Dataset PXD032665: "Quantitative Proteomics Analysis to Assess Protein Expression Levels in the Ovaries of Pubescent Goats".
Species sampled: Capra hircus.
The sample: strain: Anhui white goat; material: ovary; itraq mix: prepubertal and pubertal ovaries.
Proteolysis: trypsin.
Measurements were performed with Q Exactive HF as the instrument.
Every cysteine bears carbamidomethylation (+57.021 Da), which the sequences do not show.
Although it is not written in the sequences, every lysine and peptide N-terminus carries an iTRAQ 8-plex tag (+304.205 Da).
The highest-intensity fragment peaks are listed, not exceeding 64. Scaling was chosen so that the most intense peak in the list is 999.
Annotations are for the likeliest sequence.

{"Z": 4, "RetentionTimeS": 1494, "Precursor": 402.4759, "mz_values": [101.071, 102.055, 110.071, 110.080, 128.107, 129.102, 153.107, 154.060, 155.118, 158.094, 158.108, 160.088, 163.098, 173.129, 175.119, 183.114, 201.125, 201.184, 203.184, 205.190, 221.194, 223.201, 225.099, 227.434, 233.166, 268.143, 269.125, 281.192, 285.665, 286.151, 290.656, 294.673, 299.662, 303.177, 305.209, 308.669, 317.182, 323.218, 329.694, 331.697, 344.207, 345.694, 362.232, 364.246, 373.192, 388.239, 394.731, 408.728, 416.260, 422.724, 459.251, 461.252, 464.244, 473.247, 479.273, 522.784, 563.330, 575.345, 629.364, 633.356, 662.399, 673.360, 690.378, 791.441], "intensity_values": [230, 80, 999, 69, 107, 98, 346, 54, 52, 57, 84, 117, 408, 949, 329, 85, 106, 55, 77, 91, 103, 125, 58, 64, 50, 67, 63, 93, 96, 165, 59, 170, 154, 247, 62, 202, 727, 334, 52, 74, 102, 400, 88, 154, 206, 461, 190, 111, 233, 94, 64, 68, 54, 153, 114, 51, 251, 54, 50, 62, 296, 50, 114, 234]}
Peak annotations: 101.071 imm(Q), 102.055 imm(E), 110.071 imm(H), 158.094 y1-NH3, 175.119 y1, 286.151 y2-NH3, 303.177 y2, 331.697 y5²⁺, 408.728 b5²⁺, 416.260 y3, 464.244 b6-H2O²⁺, 473.247 b6²⁺, 522.784 b7²⁺, 563.330 y4, 662.399 y5, 791.441 y6
Peptide: TVSSHEVFLQR [confident]
Elemental formula: C64[13C]7H115N20[15N]O21; Theoretical neutral mass: 1605.8782 Da; Precursor mass error: -2.3 ppm; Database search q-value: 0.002; Residues the ladder does not order: T1-H5